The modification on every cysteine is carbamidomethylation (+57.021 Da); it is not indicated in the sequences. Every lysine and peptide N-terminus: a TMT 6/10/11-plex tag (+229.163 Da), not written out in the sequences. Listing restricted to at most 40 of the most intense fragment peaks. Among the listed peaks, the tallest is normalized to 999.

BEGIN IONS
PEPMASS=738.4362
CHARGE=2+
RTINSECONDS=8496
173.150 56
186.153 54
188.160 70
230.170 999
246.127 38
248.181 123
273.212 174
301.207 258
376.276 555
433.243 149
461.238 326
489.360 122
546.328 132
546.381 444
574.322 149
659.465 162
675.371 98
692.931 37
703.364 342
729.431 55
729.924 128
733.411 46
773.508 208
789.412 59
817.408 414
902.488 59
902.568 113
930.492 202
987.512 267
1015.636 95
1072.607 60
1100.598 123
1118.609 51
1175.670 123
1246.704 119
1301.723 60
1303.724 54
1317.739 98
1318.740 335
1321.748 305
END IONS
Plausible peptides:
1. ACLENLGLK: 99%
Modifications: only the fixed ones | Precursor error: -0.3 ppm | Intensity explained: 78% | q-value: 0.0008 | Protein match: Serpin B5 (SERPINB5, P36952) | Residues: 286-294 | Neutral mass: 1474.858 Da | Residues whose order the peaks leave open: none
Peaks accounted for: 376.276 y1, 489.360 y2, 546.381 y3, 659.465 y4, 773.508 y5, 1015.636 y7, 1175.670 y8, 301.207 b1, 461.238 b2, 574.322 b3, 703.364 b4, 817.408 b5, 930.492 b6, 987.512 b7, 1100.598 b8, 273.212 a1, 433.243 a2, 546.328 a3, 675.371 a4, 789.412 a5, 1072.607 a8, 729.431 prec-H2O^2, 729.924 prec-NH3^2, 230.170 cleaved tag

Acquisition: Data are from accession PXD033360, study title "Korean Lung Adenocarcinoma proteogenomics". Taxon: Homo sapiens. enzyme=trypsin. Acquired on Q Exactive with HCD.